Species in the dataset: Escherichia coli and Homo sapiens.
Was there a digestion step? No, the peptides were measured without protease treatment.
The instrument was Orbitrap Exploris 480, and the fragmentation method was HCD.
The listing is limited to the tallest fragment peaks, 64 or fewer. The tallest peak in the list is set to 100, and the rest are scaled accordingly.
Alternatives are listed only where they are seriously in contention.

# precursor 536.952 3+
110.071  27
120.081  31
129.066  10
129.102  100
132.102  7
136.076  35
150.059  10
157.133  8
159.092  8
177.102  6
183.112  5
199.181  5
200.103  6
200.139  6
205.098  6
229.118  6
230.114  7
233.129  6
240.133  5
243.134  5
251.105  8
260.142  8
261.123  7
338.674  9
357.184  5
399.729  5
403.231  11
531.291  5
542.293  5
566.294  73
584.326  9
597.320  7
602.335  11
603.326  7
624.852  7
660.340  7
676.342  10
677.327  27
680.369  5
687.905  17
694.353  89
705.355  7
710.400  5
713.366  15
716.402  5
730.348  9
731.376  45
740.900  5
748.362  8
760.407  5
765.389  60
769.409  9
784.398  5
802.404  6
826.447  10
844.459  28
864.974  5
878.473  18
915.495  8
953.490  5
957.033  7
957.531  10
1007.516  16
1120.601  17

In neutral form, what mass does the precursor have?
Computed: 1607.834 Da. Method: (m/z − 1.00728) × 3.

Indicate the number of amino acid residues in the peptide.
Residues: 14.

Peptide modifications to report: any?
No, there is none to report.

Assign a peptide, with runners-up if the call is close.
AGTMKLELAQYREV
Chance of being right: 0.99
Not ruled out: -

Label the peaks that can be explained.
y5 (694.35), y4 (566.29), y6 (765.39), b7 (731.38), immonium Y (136.08), b8 (844.46), y5-NH3 (677.33), y7 (878.47), y9 (1120.60), y8 (1007.52), b7-H2O (713.37), y3 (403.23), b6 (602.34), b2 (129.07), b8-H2O (826.45), y5-H2O (676.34), y13^2 (769.41), y5-H2O^2 (338.67), b6-H2O (584.33), MK internal (260.14), y6-NH3 (748.36), b9 (915.50), b3 (230.11), y10^2 (624.85), AQ internal (200.10), y2-H2O (229.12), y12^2 (740.90), y13-H2O^2 (760.41), b7-H2O^2 (357.18), LE internal (243.13)

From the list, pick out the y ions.
y3, y4, y5, y6, y7, y8, y9, y10, y12 and y13.

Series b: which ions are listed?
b2, b3, b6, b7, b8 and b9.

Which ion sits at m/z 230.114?
mz=230.114; ion=b3; description=the first 3 residues (AGT), charge 1+